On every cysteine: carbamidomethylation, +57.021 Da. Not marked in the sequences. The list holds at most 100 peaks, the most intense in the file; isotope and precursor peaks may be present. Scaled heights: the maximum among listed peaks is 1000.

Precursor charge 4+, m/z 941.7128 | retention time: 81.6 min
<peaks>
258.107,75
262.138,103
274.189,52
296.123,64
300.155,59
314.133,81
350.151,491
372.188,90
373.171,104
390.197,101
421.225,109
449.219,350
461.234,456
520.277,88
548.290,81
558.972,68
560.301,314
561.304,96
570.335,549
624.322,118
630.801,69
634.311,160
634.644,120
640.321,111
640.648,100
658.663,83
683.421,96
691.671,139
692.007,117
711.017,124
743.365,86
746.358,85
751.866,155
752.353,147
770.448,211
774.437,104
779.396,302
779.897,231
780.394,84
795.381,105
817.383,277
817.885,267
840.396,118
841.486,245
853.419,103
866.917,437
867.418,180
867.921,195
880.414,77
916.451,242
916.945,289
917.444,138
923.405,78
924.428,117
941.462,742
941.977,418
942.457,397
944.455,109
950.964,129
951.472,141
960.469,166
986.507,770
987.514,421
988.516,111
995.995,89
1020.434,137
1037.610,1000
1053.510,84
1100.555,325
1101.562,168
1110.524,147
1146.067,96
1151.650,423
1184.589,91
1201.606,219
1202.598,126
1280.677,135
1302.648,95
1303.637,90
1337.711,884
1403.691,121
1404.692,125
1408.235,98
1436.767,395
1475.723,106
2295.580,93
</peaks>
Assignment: LEGGEDVSLHIHGSAMVVSATGAAATTTNPDTIVAQDK, fairly confident, 90%
PTMs: none | Chemical formula: C158H259N45O59S | Theoretical neutral mass: 3762.8370 Da | Cleavages seen: 16 of 37 | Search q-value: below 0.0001 | Residues the ladder does not order: L1-G3, G4-A15, A20-A25, P30-D31, T32-I33, D37-K38
Annotation: 262.138 is y2; 390.197 is y3; 461.234 is y4; 560.301 is y5; 774.437 is y7; 986.507 is y9; 1100.555 is y10; 1201.606 is y11; 1302.648 is y12; 1403.691 is y13; 300.155 is b3; 751.866 is b15^2; 817.383 is b16^2; 866.917 is b17^2; 916.451 is b18^2; 640.321 is b19^3; 372.188 is y3-H2O; 373.171 is y3-NH3; 1184.589 is y11-NH3; 950.964 is b19-H2O^2; 296.123 is int(PDT-H2O); 314.133 is int(PDT); 561.304 is y5 isotope; 817.885 is b16^2 isotope; 867.418 is b17^2 isotope; 867.921 is b17^2 2nd isotope; 916.945 is b18^2 isotope; 917.444 is b18^2 2nd isotope; 951.472 is b19-H2O^2 isotope; 987.514 is y9 isotope; 988.516 is y9 2nd isotope; 1101.562 is y10 isotope; 1404.692 is y13 isotope

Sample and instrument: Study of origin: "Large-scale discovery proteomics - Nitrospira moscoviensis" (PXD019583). Origin (species): Nitrospira moscoviensis. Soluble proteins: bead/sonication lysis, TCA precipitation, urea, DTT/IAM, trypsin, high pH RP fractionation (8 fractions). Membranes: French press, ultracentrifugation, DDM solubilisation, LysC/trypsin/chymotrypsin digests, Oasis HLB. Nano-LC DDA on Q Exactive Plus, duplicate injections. Sample conditions: run type: fraction series; strain: M-1; genome: NZ_CP011801.1; material: cells; medium: NOB mineral salts medium with nitrite; setting: membrane bioreactor, steady state; extract: soluble protein fraction, high pH reversed-phase fractionated; fraction: high pH fraction 6. The enzyme used for digestion was trypsin.